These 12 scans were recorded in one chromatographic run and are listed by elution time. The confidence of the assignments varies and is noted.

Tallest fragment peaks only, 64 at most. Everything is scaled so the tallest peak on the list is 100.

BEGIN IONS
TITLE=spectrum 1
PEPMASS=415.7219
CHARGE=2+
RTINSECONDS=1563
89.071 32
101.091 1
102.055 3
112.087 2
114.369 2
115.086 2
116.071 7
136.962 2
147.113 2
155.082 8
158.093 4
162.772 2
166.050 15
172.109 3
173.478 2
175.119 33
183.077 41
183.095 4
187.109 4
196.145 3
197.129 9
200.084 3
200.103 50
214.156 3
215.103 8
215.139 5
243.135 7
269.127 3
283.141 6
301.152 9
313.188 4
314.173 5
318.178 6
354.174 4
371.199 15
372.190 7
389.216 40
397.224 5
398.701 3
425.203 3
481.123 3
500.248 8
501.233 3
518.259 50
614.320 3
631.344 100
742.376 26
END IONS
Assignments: 102.055 is Imm-E; 112.087 is Imm-R-NH3; 158.093 is y1-NH3; 172.109 is a2; 175.119 is y1; 183.077 is b2-NH3; 187.109 is internal-AE[Methyl]-CO; 200.103 is b2; 215.103 is internal-AE[Methyl]; 215.139 is internal-LE-CO; 243.135 is internal-LE; 301.152 is y2-NH3; 313.188 is b3; 314.173 is internal-LEA; 318.178 is y2; 372.190 is y3-NH3; 389.216 is y3; 425.203 is b4-NH3; 500.248 is y4-H2O; 501.233 is y4-NH3; 518.259 is y4; 614.320 is y5-NH3; 631.344 is y5; 742.376 is y6-NH3
Candidates: {"AQLEAE[Methyl]R": "90%"}
Formula: C34H59N11O13; Mass error: -0.2 ppm; Backbone bonds with an ion: 5 of 6; Residues the ladder does not order: A1-Q2

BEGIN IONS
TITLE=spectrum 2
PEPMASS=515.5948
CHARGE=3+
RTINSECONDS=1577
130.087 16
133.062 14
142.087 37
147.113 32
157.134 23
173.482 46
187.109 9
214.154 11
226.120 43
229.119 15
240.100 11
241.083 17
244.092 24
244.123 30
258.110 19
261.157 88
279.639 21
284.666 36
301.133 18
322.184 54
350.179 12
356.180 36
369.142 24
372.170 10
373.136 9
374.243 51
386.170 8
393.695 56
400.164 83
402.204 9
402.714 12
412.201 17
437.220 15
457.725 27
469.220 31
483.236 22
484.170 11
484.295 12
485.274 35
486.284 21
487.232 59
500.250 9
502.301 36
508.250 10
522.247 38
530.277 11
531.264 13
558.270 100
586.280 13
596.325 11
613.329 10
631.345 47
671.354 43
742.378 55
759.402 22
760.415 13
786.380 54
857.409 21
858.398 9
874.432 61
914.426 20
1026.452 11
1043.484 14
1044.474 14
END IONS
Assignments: 130.087 is y1-NH3; 147.113 is y1; 229.119 is internal-ID; 240.100 is internal-QE-H2O; 244.092 is internal-DQ; 244.123 is b3++; 258.110 is internal-QE; 261.157 is y2; 279.639 is b4++; 301.133 is internal-YH; 372.170 is internal-YHA; 373.136 is internal-DQE; 374.243 is y3; 386.170 is internal-QEQ; 393.695 is b6++; 437.220 is internal-HAID; 457.725 is b7++; 469.220 is b3-H2O; 485.274 is y4-NH3; 487.232 is b3; 502.301 is y4; 522.247 is b8++; 530.277 is a4; 558.270 is b4; 586.280 is b9++; 613.329 is y5-H2O; 631.345 is y5; 671.354 is b5; 742.378 is y6-NH3; 759.402 is y6; 786.380 is b6; 857.409 is y7-NH3; 874.432 is y7; 1026.452 is b8-NH3; 1043.484 is b8
Candidates: {"K[Carboxymethyl]YHAIDQEQINK": "70%"}

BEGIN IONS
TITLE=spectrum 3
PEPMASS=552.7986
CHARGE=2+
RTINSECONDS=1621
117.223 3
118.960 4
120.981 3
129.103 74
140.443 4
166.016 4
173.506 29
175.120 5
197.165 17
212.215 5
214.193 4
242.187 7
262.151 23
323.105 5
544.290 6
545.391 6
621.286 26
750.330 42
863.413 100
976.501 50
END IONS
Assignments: 175.120 is y1; 214.193 is a2; 242.187 is b2; 262.151 is y2; 544.290 is prec-NH3++; 621.286 is y5; 750.330 is y6; 863.413 is y7; 976.501 is y8
Candidates: {"KLLESE[Methyl]ESR": "45%", "KLLESEE[Methyl]SR": "45%"}
The doubt is over which residue is modified.

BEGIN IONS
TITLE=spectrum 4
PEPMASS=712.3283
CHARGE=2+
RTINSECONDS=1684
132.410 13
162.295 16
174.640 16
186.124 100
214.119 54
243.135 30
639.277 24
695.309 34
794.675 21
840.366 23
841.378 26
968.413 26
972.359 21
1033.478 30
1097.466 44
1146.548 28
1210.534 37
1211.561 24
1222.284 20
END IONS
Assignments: 186.124 is a2; 214.119 is b2; 243.135 is internal-IE; 840.366 is y7; 968.413 is y8; 1097.466 is y9; 1146.548 is y10-CH4SO; 1210.534 is y10
Candidates: {"NVIEQSM[Oxidation]N[Deamidated]TQSR": "50%", "NVIEQSM[Oxidation]NTQ[Deamidated]SR": "35%"}
The doubt is over which residue is modified.

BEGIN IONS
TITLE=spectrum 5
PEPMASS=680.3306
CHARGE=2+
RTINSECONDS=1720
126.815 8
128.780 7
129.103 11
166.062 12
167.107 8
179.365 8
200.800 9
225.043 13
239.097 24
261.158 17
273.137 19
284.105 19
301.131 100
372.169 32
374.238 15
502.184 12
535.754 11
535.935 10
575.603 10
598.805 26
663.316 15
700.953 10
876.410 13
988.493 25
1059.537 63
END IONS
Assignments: 129.103 is y1-H2O; 261.158 is y2; 273.137 is a2; 301.131 is b2; 372.169 is b3; 374.238 is y3; 502.184 is internal-DQ[Deamidated]EQ; 598.805 is y10++; 988.493 is y8; 1059.537 is y9
Candidates: {"YHAIDQ[Deamidated]EQINK": "50%", "YHAIDQEQ[Deamidated]INK": "45%"}
The doubt is over which residue is modified.

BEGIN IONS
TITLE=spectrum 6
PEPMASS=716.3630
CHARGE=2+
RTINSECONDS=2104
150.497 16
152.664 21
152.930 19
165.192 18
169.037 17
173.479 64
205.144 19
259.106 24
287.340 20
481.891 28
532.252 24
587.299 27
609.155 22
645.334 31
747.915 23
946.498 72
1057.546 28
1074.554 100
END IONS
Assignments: 259.106 is b3; 532.252 is y4; 645.334 is y5; 946.498 is y8; 1057.546 is y9-NH3; 1074.554 is y9
Candidates: {"GSNVQTSLINENR": "90%"}
Formula: C57H98N20O23; Mass error: +0.1 ppm; Backbone bonds with an ion: 5 of 12; Residues the ladder does not order: G1-N3, T6-L8, N10-R13

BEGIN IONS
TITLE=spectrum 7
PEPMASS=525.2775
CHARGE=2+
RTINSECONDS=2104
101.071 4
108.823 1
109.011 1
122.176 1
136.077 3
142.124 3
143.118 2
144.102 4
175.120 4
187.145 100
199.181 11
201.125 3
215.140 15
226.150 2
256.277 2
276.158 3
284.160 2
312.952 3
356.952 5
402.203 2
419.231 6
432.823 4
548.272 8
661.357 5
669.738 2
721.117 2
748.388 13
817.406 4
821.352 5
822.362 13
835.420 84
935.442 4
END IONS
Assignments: 175.120 is y1; 187.145 is a2; 201.125 is internal-IS; 215.140 is b2; 284.160 is b3-H2O; 402.203 is y3-NH3; 419.231 is y3; 548.272 is y4; 661.357 is y5; 748.388 is y6; 817.406 is y7-H2O; 835.420 is y7
Candidates: {"TISSLETE[Methyl]R": "85%"}
Formula: C43H76N12O18; Mass error: +0.4 ppm; Backbone bonds with an ion: 6 of 8; Residues the ladder does not order: T1-I2, T7-E8

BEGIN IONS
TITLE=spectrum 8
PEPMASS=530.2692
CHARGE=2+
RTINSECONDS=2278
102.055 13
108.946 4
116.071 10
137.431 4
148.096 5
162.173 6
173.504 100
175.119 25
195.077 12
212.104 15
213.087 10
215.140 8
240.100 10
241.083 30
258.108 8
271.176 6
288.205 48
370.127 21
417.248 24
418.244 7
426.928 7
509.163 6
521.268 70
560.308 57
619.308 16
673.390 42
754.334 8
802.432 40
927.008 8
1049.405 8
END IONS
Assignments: 102.055 is Imm-E; 175.119 is y1; 240.100 is b2-H2O; 241.083 is b2-NH3; 258.108 is b2; 271.176 is y2-NH3; 288.205 is y2; 370.127 is b3-NH3; 417.248 is y3; 521.268 is prec-H2O++; 560.308 is y4; 673.390 is y5; 754.334 is b6-H2O; 802.432 is y6
Candidates: {"QEELE[Methyl]EIR": "85%"}
Formula: C44H74N12O18; Mass error: -0.5 ppm; Backbone bonds with an ion: 6 of 7; Residues the ladder does not order: Q1-E2

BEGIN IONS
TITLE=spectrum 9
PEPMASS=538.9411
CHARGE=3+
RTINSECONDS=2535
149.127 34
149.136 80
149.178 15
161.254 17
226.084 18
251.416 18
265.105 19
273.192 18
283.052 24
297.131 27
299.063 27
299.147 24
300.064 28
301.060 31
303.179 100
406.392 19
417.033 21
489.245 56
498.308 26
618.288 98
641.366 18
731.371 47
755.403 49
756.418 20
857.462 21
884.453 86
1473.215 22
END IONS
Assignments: 303.179 is y2; 489.245 is y4; 498.308 is b4; 618.288 is y5; 641.366 is b5; 731.371 is y6; 755.403 is b6; 884.453 is b7
Candidates: {"IRDLE[Methyl]NELEADQR": "85%"}
Formula: C66H111N21O26; Mass error: +0.3 ppm; Backbone bonds with an ion: 7 of 12; Residues the ladder does not order: I1-L4, A10-D11, Q12-R13

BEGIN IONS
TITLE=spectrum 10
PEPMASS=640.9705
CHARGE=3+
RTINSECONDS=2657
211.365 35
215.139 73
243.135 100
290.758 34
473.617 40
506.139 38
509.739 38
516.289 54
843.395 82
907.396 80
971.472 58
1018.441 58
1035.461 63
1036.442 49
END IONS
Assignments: 215.139 is a2; 243.135 is b2; 516.289 is y4; 843.395 is y7-CH4SO; 907.396 is y7; 1018.441 is y8-NH3; 1035.461 is y8
Candidates: {"LEIQN[Deamidated]SSIQEDM[Oxidation]NNLR": "55%", "LEIQ[Deamidated]NSSIQEDM[Oxidation]NNLR": "15%", "LEIQNSSIQ[Deamidated]EDM[Oxidation]NNLR": "10%"}

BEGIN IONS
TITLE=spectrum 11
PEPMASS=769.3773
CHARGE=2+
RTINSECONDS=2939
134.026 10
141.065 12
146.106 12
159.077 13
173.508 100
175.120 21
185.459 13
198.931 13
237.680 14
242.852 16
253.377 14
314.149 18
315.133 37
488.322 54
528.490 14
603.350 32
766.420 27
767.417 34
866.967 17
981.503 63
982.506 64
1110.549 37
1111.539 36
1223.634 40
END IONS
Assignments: 159.077 is a2; 175.120 is y1; 315.133 is b3; 488.322 is y4; 603.350 is y5; 766.420 is y6; 981.503 is y8; 982.506 is y8 isotope; 1110.549 is y9; 1223.634 is y10
Candidates: {"N[Deamidated]AQLESQYN[Deamidated]SLLR": "80%", "NAQ[Deamidated]LESQYN[Deamidated]SLLR": "15%"}
The doubt is over which residue is modified.

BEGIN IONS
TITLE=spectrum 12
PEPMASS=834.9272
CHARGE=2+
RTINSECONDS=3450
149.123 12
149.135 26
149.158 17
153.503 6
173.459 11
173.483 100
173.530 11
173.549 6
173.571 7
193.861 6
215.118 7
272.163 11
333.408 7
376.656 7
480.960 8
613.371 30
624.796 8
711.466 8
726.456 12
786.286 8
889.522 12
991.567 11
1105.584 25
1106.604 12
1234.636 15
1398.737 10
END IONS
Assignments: 272.163 is b3; 613.371 is y5; 726.456 is y6; 889.522 is y7; 1105.584 is y9; 1234.636 is y10
Candidates: {"SALYEDTYIPEVIR": "90%"}
Formula: C76H117N17O25; Mass error: -0.5 ppm; Backbone bonds with an ion: 6 of 13; Residues the ladder does not order: S1-L3, D6-T7, P10-R14

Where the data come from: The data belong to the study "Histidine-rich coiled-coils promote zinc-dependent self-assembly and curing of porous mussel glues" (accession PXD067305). Species of origin: Mytilus edulis. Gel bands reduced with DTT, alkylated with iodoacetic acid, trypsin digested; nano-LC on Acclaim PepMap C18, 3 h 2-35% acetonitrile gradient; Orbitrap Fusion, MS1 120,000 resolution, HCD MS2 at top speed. Enzyme: trypsin. Tandem mass spectra were obtained on Orbitrap Fusion.